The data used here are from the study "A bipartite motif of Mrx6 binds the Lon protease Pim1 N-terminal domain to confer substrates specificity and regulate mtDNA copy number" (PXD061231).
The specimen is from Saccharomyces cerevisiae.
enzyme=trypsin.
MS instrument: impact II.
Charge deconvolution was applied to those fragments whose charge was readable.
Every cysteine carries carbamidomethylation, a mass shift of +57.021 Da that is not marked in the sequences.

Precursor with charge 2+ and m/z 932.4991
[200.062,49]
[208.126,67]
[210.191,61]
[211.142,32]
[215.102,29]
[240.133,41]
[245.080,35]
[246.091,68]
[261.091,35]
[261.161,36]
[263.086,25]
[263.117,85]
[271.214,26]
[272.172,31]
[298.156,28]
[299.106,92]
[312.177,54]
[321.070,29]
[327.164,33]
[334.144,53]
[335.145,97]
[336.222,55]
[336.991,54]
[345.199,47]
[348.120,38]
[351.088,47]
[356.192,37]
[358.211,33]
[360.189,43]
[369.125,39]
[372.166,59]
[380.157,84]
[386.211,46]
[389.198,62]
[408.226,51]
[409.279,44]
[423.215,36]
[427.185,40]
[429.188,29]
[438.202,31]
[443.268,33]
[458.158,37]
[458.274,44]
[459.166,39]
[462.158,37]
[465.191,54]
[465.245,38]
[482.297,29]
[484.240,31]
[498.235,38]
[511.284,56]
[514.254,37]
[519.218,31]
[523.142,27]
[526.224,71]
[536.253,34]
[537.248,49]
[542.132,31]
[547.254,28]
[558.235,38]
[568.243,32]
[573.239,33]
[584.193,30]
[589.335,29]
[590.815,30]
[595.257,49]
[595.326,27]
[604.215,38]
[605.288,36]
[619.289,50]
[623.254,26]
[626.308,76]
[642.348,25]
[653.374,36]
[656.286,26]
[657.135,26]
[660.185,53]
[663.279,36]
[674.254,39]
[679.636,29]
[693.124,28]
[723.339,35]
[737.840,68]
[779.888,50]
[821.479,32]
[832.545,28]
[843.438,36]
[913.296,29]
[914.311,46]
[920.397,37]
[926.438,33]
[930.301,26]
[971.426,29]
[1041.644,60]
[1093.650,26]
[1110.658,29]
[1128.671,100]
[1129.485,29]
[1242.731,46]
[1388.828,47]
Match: EMSQFLSTLTEIVLPR - 0.90
PTMs: none; Calculated mass: 1862.9812 Da; Precursor error: +1.3 ppm; Intensity explained: 11%; Cleavages seen: 7 of 15; Source protein: Large ribosomal subunit protein uL5m (MRPL7, P36519); Residues: 201-216; Organism: Saccharomyces cerevisiae; Precursor neutral mass: 1862.984 Da; Order not shown by the fragments: E1-M2, T8-L14, P15-R16
Peak labels:
y10 1128.671
y9 1041.644
a5 595.257
y12 1388.828
b4-NH3 459.166
b3 348.120
b2 261.091
y2 272.172
y10-H2O 1110.658
b5 623.254